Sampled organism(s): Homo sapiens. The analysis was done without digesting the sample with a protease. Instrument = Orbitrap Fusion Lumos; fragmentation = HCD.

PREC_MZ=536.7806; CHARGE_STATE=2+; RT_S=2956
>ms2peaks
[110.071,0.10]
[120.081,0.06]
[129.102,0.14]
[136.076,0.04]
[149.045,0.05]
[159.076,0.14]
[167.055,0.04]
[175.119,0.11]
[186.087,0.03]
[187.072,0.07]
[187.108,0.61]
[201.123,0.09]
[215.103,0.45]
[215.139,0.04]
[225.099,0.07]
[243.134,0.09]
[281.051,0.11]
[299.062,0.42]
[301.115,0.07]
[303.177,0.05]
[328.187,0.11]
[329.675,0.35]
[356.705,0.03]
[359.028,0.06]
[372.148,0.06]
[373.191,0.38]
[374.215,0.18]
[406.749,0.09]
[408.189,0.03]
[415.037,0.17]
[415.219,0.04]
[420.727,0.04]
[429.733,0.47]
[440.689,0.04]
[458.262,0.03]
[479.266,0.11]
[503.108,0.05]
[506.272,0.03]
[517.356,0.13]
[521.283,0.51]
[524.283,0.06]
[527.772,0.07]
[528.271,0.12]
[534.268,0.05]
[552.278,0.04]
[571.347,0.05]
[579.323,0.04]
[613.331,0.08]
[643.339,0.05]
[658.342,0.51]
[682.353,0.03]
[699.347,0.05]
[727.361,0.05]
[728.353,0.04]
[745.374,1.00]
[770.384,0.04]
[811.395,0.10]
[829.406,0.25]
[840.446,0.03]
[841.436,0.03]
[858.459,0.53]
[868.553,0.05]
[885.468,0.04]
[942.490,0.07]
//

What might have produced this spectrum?
DVLSHFAQR 0.99

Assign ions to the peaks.
y6 745.374, a2 187.108, y7 858.459, y4 521.283, y5 658.342, y7^2+ 429.733, b2 215.103, y6^2+ 373.191, y5^2+ 329.675, y3 374.215, precursor-NH3^2+ 528.271, y8^2+ 479.266, y1 175.119, b3 328.187, imm(H) 110.071, internal LS 201.123, precursor-H2O^2+ 527.772, internal SH 225.099, imm(F) 120.081, a5 524.283, y2 303.177, b5-H2O 534.268, b6 699.347, y6-H2O 727.361, b5 552.278, b4 415.219, y7-H2O^2+ 420.727, y6-NH3 728.353, b7 770.384, y7-H2O 840.446, y7-NH3 841.436

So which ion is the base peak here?
Assignment for m/z 745.374: y6, i.e. the last 6 residues (SHFAQR), charge 1+.

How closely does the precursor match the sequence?
The theoretical value, m/z 536.7803, yields a relative error of +0.5 ppm.

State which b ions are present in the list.
b2, b3, b4, b5, b6 and b7.